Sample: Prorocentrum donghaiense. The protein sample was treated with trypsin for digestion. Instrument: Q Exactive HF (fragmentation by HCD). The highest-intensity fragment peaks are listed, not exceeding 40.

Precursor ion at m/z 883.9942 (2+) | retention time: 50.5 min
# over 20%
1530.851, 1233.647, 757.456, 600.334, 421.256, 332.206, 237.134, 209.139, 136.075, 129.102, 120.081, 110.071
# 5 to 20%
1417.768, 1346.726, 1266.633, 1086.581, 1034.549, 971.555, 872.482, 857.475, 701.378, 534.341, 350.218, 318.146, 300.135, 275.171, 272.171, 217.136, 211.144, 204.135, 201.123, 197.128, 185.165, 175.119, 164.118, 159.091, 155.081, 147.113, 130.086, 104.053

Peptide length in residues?
The peptide is 16 residues long.

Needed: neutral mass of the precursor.
1765.974 Da = 2 × (m/z − 1.00728).

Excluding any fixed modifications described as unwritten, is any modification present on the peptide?
None to report.

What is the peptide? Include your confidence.
#1 HVLALFDVDGTLTIPR | confident

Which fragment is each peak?
110.07 immonium H
120.08 immonium F
175.12 y1
209.14 a2
211.14 IP internal
237.13 b2
272.17 y2
332.21 b3-18
350.22 b3
421.26 b4
534.34 b5
757.46 y7
872.48 y8
971.56 y9
1086.58 y10
1233.65 y11
1346.73 y12
1417.77 y13
1530.85 y14

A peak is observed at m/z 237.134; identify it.
The ion at m/z 237.134 is b2, corresponding to the first 2 residues (HV), charge 1+.

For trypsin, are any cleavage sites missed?
No, none.

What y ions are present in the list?
y1, y2, y7, y8, y9, y10, y11, y12, y13 and y14.